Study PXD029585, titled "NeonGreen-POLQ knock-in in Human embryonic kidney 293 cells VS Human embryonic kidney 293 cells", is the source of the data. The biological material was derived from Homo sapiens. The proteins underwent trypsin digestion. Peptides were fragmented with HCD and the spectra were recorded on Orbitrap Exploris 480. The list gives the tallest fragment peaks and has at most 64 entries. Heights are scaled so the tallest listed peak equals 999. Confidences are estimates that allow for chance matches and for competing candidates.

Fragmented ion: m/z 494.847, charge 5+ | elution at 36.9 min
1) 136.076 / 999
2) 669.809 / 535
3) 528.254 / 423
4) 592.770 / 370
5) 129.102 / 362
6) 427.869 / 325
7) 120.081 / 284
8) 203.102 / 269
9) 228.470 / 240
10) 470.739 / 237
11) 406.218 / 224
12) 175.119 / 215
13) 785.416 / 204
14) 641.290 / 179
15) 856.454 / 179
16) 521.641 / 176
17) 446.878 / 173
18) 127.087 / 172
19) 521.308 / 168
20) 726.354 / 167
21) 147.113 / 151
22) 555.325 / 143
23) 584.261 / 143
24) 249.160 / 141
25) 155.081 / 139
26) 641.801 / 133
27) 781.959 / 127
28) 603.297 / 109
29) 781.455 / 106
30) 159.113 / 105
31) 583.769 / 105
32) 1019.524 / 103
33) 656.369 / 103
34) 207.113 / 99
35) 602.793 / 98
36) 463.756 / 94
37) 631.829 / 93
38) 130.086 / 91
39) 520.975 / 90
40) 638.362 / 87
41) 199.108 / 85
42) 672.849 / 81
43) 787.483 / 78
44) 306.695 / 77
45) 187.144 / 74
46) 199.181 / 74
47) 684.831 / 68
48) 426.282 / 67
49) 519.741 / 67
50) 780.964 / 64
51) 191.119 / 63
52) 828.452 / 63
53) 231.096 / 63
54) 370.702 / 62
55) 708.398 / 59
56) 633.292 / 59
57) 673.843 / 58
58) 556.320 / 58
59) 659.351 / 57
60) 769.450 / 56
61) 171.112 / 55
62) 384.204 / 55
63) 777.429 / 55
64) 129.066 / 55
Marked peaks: 136.08 immonium Y, 669.81 y13^2, 528.25 y10^2, 592.77 y11^2, 427.87 y12^3, 203.10 int. ET-28, 470.74 y9^2, 406.22 y8^2, 175.12 y1, 785.42 b7, 856.45 b8, 446.88 y13^3, 127.09 int. GP-28, 726.35 y14^2, 555.33 b5, 584.26 y11-17^2, 155.08 int. GP, 583.77 y11-18^2, 1019.52 b9, 656.37 b6, 638.36 b6-18, 426.28 b4, 519.74 y10-17^2, 828.45 a8, 231.10 int. ET, 370.70 y7^2, 171.11 int. LG, 384.20 b7-18^2
Candidate: GRIVETEAYLGPEDEAAHSRGGR
Confidence: confident
Lower-ranked matches: none in contention
Modifications: none | Calculated mass: 2469.1997 Da | Intensity explained: 59% | From protein: DNA-3-methyladenine glycosylase (MPG, P29372) | Residues: 119-141 | Organism: Homo sapiens | Residues the ladder does not order: G1-V4, A17-G22